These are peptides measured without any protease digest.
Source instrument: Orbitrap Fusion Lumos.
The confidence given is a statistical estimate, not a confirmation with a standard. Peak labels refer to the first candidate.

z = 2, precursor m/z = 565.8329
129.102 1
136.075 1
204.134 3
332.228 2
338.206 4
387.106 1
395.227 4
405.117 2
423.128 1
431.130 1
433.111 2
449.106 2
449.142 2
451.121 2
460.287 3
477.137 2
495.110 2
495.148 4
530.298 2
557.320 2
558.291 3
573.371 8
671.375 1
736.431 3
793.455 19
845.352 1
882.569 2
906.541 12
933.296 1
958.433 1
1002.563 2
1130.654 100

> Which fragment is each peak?
ion	m/z
y2 +GK	204.134
y3 +K	332.228
y4 +Q	460.287
y5 +L	573.371
y6 +Y	736.431
y7 +G	793.455
y8 +L	906.541
b3 +[Gln->pyro-Glu]-QLL	338.206
b4 +G	395.227
b5 +Y	558.291
b6 +L	671.375
y1-H2O	129.102
a5	530.298
precursor-NH3^2	557.320
precursor	1130.654
imm(Y)	136.075

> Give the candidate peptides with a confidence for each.
[Gln->pyro-Glu]-QLLGYLQKGK (confidence 0.99)

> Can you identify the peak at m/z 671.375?
m/z 671.375 is assigned as b6, that is, the first 6 residues (QLLGYL), charge 1+.

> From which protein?
Unhealthy ribosome biogenesis protein 2 homolog (URB2, Q14146), residues 947 to 956.

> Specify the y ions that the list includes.
y2, y3, y4, y5, y6, y7 and y8.